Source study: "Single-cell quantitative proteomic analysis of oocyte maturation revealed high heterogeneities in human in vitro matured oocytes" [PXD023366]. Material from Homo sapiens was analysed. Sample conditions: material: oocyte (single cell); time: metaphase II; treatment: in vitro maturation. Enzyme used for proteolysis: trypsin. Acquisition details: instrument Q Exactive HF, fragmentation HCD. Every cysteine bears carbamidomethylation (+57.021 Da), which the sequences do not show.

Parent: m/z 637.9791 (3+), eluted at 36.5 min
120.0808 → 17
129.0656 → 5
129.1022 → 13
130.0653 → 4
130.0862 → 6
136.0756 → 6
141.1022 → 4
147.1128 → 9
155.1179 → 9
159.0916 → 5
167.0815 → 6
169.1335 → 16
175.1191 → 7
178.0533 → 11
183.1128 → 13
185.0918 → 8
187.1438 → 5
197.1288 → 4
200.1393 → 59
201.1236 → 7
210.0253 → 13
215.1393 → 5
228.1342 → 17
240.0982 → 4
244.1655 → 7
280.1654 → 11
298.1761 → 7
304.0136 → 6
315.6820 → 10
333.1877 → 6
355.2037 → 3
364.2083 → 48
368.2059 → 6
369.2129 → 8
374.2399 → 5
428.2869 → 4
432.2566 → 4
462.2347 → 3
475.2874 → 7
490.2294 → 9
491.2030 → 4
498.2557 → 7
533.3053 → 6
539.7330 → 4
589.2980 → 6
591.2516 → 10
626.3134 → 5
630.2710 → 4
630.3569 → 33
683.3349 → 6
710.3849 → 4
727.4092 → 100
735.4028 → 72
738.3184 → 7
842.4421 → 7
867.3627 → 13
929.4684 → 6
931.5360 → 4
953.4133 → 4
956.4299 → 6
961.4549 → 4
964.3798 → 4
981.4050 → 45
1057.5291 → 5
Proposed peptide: FRDGDFENPVPYTGAVK
Match probability: 0.99
Bonds covered: 9 of 16
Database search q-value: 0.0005
Observed mass: 1910.915 Da
Stretches of unproven order: F1-D5, P11-Y12, G14-V16
Matched peaks: F immonium at 120.08, y1-18 at 129.10, y1-17 at 130.09, Y immonium at 136.08, y1 at 147.11, internal GAV at 228.13, y7^2 at 368.21, y4 at 374.24, y5 at 475.29, internal PYTGA at 490.23, b8^2 at 491.20, b9^2 at 539.73, internal PYTGAV at 589.30, b5 at 591.25, y7 at 735.40, b6 at 738.32, b7 at 867.36, a8 at 953.41, b8-17 at 964.38, b8 at 981.41